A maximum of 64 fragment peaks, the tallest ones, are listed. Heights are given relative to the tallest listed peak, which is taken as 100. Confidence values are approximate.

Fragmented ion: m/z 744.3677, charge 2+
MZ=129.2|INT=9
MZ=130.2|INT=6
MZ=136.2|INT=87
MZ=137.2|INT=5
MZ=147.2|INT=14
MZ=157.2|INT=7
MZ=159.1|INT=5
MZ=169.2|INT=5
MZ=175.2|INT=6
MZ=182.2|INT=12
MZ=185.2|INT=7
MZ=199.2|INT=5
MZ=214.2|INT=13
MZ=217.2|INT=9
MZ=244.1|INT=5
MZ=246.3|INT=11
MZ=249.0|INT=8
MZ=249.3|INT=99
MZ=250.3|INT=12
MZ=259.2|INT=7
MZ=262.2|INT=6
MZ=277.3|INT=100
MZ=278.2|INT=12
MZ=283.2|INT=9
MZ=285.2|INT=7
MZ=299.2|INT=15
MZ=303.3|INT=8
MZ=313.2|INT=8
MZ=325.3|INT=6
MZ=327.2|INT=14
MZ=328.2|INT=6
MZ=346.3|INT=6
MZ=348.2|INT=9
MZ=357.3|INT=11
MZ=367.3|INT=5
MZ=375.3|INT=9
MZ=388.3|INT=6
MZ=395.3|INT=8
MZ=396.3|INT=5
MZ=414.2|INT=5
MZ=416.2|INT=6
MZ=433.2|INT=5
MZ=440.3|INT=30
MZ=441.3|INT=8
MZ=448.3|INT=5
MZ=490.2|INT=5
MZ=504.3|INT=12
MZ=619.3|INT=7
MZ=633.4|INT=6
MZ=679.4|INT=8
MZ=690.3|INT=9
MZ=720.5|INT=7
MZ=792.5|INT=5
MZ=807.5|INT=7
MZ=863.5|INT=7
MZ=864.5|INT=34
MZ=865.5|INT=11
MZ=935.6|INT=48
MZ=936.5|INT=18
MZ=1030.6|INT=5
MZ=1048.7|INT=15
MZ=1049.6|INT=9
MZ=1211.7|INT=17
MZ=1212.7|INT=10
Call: IYYIAGSSEEEVK - 99%
Modified residues: none
Calculated mass: 1486.7191 Da
Error: +1.1 ppm
Intensity explained: 67%
Bond coverage: 11 of 12
Organism: Apis mellifera
Cleavage: one end was not made by the enzyme
Fragment annotation: 129.2: y1-H2O | 136.2: Imm-Y | 147.2: y1 | 246.3: y2 | 249.3: a2 | 259.2: b2-H2O | 277.3: b2 | 357.3: y3-H2O | 375.3: y3 | 395.3: y7-H2O++ | 440.3: b3 | 441.3: b3 M+1 | 504.3: y4 | 633.4: y5 | 720.5: y6 | 807.5: y7 | 864.5: y8 | 865.5: y8 M+1 | 935.6: y9 | 936.5: y9 M+1 | 1030.6: y10-H2O | 1048.7: y10 | 1049.6: y10 M+1 | 1211.7: y11 | 1212.7: y11 M+1

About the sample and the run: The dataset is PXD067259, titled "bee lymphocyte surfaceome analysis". The sample was taken from Apis mellifera. Conditions of this sample: material: hemocytes; extract: cell-surface tryptic shaving peptides. Proteins were proteolysed with trypsin. Instrument: Orbitrap Exploris 240 (fragmentation by HCD). Low-resolution MS/MS; allow 0.5 m/z on fragment masses.